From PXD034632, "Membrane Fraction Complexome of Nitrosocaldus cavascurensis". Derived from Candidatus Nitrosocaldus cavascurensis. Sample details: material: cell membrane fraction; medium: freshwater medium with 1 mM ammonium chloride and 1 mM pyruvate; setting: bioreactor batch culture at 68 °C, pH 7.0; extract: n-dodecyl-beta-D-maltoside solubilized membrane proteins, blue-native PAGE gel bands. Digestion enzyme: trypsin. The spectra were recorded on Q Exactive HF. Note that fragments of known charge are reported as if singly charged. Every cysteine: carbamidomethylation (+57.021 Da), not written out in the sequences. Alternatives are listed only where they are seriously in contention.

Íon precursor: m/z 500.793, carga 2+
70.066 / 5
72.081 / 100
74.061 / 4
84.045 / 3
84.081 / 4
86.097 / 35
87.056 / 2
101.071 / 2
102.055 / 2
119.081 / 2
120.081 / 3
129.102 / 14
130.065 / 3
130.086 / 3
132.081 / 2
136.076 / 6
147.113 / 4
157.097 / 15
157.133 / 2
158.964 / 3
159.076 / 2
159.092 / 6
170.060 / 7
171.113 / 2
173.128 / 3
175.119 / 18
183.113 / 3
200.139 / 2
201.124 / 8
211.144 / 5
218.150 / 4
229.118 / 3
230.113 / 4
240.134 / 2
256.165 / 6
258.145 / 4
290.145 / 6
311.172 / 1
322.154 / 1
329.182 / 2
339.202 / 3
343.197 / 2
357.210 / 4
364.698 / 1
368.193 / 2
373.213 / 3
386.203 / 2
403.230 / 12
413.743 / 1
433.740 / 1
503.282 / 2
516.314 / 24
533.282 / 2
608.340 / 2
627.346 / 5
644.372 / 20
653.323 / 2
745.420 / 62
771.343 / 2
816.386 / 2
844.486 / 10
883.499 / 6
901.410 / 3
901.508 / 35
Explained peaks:
Imm-V 72.081
Imm-T 74.061
Imm-Q-NH3 84.045
Imm-L/I 86.097
Imm-Q 101.071
a2 129.102
b2 157.097
int(VT-CO) 173.128
y1 175.119
int(VT-H2O) 183.113
int(VT) 201.124
int(LD) 229.118
int(TQ) 230.113
int(GVT-H2O) 240.134
b3 256.165
int(GVT) 258.145
y2 290.145
int(VTQ-H2O) 311.172
int(VTQ) 329.182
b4-H2O 339.202
int(TQL) 343.197
b4 357.210
y6-NH3++ 364.698
y6++ 373.213
y3-NH3 386.203
y3 403.230
y7-H2O++ 413.743
y4 516.314
y5-NH3 627.346
y5 644.372
y6 745.420
y7 844.486
y8-H2O 883.499
y8 901.508
Peptide: VGVTQLLDR
Probability: 0.99
Mods: none; Chemical formula: C43H77N13O14; Calculated monoisotopic mass: 999.5713 Da; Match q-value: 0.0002; From protein: DNA-directed RNA polymerase subunit beta (rpoB, A0A2K5ASP4); Position in protein: 413-421; Neutral mass: 999.571 Da; Order not shown by the fragments: none